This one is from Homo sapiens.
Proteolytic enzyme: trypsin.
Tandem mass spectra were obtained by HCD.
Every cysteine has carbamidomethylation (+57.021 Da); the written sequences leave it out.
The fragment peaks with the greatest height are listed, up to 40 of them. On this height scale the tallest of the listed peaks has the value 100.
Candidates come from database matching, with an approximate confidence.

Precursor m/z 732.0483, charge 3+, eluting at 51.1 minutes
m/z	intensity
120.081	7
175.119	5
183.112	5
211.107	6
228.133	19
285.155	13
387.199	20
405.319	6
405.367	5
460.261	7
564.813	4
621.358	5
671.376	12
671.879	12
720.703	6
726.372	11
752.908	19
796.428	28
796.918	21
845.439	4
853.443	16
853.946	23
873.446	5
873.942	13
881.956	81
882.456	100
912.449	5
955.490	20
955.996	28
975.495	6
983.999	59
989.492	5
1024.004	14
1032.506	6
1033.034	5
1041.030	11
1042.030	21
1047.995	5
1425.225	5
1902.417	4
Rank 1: LNGFGNSYTLVVSGPLDRER, probability 90%
Mods: none
Chemical formula: C96H152N28O31
Calculated mass: 2193.1178 Da
Mass error: +2.4 ppm
Matched intensity: 77%
Backbone bonds with an ion: 10 of 19
Species: Homo sapiens
Order taken from the database: T9-D17, R18-E19
Explained peaks:
mz,ion
120.081,immonium F
175.119,y1
211.107,b2-NH3
228.133,b2
285.155,b3
460.261,y3
671.376,y12++
671.879,y12++ M+1
726.372,precursor-NH3+++
752.908,y13++
796.428,y14++
853.443,y15++
853.946,y15++ M+1
873.446,y16-NH3++
881.956,y16++
882.456,y16++ M+1
912.449,y8-NH3
955.490,y17++
955.996,y17++ M+1
975.495,y18-NH3++
983.999,y18++
1032.506,y19-NH3++
1041.030,y19++